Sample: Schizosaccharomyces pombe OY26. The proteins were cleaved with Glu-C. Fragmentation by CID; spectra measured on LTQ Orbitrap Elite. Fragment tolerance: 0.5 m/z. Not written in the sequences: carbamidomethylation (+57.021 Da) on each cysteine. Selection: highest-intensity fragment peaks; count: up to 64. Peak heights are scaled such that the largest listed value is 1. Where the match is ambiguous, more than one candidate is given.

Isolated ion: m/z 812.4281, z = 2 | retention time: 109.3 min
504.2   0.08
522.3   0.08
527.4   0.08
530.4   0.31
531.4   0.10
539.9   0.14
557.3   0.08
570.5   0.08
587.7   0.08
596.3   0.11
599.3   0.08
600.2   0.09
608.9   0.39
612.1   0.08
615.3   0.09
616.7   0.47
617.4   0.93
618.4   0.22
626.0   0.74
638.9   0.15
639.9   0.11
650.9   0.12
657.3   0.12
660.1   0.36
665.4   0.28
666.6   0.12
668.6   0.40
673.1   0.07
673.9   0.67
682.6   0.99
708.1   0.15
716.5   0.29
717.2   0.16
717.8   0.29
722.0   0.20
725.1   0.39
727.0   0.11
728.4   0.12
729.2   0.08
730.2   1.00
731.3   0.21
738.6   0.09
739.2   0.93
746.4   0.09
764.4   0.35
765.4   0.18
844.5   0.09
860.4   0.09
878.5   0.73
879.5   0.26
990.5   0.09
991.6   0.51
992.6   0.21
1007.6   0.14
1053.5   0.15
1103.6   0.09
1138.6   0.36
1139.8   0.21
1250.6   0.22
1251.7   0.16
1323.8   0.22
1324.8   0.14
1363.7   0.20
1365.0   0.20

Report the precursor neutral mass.
With 1.00728 as the proton mass, (m/z − 1.00728) × 2 = 1622.842 Da.

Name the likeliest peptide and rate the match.
TAQGQFLNFSRLLE, near certain

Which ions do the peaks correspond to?
mz,ion
682.6,b12²⁺
739.2,b13²⁺
617.4,y5
626.0,b11²⁺
878.5,y7
991.6,y8
1138.6,y9
764.4,y6
530.4,y4
879.5,y7 M+1
1250.6,b11
618.4,y5 M+1
1323.8,y11
1139.8,y9 M+1
992.6,y8 M+1
1363.7,b12
765.4,y6 M+1
1251.7,b11 M+1
1324.8,y11 M+1
1007.6,b9
728.4,b7-H2O
531.4,y4 M+1
746.4,b7
990.5,b9-NH3
615.3,b6-H2O
860.4,b8

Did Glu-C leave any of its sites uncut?
Missed sites: 0.